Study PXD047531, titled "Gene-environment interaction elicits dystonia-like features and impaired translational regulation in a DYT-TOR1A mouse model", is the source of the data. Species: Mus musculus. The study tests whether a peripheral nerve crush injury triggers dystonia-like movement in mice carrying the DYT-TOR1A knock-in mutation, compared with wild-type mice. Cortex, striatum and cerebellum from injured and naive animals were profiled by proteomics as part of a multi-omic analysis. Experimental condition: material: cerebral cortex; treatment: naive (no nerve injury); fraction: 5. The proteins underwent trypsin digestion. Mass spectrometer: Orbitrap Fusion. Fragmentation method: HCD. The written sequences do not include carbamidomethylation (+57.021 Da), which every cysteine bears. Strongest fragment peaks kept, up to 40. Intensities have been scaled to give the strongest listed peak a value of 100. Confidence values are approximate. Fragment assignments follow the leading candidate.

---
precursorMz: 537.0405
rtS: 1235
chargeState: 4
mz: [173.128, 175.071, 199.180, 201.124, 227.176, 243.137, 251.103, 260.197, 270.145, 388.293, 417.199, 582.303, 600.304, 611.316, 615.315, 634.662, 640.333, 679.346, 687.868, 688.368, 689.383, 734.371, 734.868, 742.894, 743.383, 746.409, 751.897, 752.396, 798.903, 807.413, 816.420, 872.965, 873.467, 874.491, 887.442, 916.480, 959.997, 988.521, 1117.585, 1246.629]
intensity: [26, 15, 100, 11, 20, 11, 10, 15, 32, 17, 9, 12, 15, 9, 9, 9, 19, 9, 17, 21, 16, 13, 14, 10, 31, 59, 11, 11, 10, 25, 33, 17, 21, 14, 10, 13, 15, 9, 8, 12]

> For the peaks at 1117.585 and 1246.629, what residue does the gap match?
They sit 129.044 apart, and that matches glutamate (E) (residue mass 129.043).

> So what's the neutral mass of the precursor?
The calculation (m/z − 1.00728) × 4 returns 2144.133 Da.

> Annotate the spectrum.
m/z 260.20: y2 +LK
m/z 388.29: y3 +K
m/z 689.38: y6 +GED
m/z 746.41: y7 +G
m/z 874.49: y8 +K
m/z 1117.59: y10 +EN
m/z 1246.63: y11 +E
m/z 687.87: y12(2+) +K
m/z 751.90: y13(2+) +Q
m/z 816.42: y14(2+) +E
m/z 872.97: y15(2+) +I
m/z 582.30: y15(3+)
m/z 916.48: y16(2+) +S
m/z 611.32: y16(3+)
m/z 960.00: y17(2+) +S
m/z 640.33: y17(3+)
m/z 227.18: b2 +II
m/z 615.32: y11-NH3(2+)
m/z 679.35: y12-NH3(2+)
m/z 742.89: y13-H2O(2+)
m/z 743.38: y13-NH3(2+)
m/z 807.41: y14-H2O(2+)
m/z 199.18: a2
m/z 173.13: internal-IS-CO
m/z 175.07: internal-SS
m/z 201.12: internal-IS
m/z 243.14: internal-IE
m/z 417.20: internal-SSIE
m/z 688.37: y12(2+) isotope
m/z 752.40: y13(2+) isotope
m/z 873.47: y15(2+) isotope

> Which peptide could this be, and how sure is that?
IISSIEQKEENKGGEDKLK [secure]

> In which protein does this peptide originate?
14-3-3 protein epsilon (Ywhae, P62259), residues 62 to 80.